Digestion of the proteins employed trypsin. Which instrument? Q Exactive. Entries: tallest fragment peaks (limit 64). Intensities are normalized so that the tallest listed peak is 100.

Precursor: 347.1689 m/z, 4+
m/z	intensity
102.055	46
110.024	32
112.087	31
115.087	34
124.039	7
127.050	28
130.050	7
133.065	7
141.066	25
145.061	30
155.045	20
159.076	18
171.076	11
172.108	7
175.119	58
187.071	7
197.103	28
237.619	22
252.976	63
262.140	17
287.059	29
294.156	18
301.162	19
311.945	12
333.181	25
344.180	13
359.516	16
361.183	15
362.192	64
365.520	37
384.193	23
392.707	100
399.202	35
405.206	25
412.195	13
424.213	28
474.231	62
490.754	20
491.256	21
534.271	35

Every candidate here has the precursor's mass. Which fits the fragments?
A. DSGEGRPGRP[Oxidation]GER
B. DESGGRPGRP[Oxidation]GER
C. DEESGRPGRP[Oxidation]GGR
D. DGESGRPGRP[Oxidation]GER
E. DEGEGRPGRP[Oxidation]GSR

Best fit: D

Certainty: 0.90
Annotated peaks: 392.707 = y7(2+), 362.192 = y10(3+), 474.231 = y4, 175.119 = y1, 102.055 = imm. E, 534.271 = y10-NH3(2+), 112.087 = imm. R-NH3, 145.061 = a2, 424.213 = y12(3+), 333.181 = y9(3+), 405.206 = y11(3+), 384.193 = y7-NH3(2+), 237.619 = y4(2+), 491.256 = y9-NH3(2+) isotope, 490.754 = y9-NH3(2+), 155.045 = b2-H2O, 301.162 = internal-SGR, 159.076 = internal-GE-CO, 262.140 = y7(3+), 361.183 = y3, 344.180 = y6(2+), 171.076 = internal-P[Oxidation]G, 187.071 = internal-GE